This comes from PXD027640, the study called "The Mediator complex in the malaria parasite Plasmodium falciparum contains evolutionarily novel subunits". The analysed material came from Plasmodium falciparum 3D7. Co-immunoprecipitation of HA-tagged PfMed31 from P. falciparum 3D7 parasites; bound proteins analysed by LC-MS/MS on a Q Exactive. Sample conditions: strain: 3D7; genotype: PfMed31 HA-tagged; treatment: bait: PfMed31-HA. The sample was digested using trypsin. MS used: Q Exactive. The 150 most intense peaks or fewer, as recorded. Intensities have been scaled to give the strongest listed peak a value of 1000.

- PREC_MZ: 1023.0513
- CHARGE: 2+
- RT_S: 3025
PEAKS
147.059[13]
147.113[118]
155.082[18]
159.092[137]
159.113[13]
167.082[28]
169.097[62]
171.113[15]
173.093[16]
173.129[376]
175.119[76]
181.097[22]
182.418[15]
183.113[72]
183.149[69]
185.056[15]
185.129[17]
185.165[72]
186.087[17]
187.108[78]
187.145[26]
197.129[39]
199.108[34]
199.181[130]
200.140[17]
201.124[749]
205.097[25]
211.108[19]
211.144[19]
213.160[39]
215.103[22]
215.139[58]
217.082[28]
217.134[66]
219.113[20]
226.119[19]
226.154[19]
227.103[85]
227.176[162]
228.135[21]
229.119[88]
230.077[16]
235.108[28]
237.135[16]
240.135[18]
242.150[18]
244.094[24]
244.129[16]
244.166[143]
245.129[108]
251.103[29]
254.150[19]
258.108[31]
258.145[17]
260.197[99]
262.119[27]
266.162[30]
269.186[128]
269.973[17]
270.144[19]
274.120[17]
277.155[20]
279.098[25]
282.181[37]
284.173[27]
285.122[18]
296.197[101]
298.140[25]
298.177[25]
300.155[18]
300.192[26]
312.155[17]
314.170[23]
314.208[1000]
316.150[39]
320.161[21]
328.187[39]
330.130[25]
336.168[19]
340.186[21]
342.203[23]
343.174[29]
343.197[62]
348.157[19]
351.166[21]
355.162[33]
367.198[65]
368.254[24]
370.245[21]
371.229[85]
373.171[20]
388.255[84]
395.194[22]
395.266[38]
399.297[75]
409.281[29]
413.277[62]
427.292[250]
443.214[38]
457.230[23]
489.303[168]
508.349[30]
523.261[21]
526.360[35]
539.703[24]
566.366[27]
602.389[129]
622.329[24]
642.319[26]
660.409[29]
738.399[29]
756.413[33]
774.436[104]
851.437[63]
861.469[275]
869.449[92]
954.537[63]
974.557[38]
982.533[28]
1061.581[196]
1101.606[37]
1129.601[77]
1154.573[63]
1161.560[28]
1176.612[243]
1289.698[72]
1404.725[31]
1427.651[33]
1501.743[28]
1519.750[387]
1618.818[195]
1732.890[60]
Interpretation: SLLLVDDIDSLSGDLTQLK (99%)
Mods: none; Monoisotopic mass: 2044.0940 Da; Mass error: -2.9 ppm; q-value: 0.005; Protein match: DnaJ homolog subfamily C member 16 (PF3D7_1108700, Q8IIR6); Protein positions: 353-371; Species: Plasmodium falciparum; Peptide ends: one end was not made by the enzyme; Order taken from the database: S1-L2, G13-D14
Peak identities: 147.113 [y_1] | 173.129 [a_2] | 183.113 [b_2-H2O] | 185.165 [internal-LV-CO] | 187.108 [internal-VD-CO] | 187.145 [internal-LT-CO] | 197.129 [internal-LT-H2O] | 199.181 [internal-LL-CO] | 201.124 [b_2] | 213.160 [internal-LV] | 215.103 [internal-VD] | 215.139 [internal-LT] | 227.176 [internal-LL] | 229.119 [internal-DI] | 240.135 [internal-LSG-H2O] | 242.150 [internal-QL] | 258.145 [internal-LSG] | 260.197 [y_2] | 296.197 [b_3-H2O] | 298.140 [internal-IDS-H2O] | 314.208 [b_3] | 316.150 [internal-IDS] | 328.187 [internal-LVD] | 330.130 [internal-VDD] | 343.197 [internal-LTQ] | 370.245 [y_3-H2O] | 371.229 [y_3-NH3] | 373.171 [internal-LSGD] | 388.255 [y_3] | 399.297 [a_4] | 409.281 [b_4-H2O] | 427.292 [b_4] | 443.214 [internal-LVDD] | 489.303 [y_4] | 508.349 [b_5-H2O] | 526.360 [b_5] | 602.389 [y_5] | 738.399 [b_7-H2O] | 756.413 [b_7] | 774.436 [y_7] | 861.469 [y_8] | 974.557 [y_9] | 1061.581 [y_10] | 1176.612 [y_11] | 1289.698 [y_12] | 1404.725 [y_13] | 1501.743 [y_14-H2O] | 1519.750 [y_14] | 1618.818 [y_15]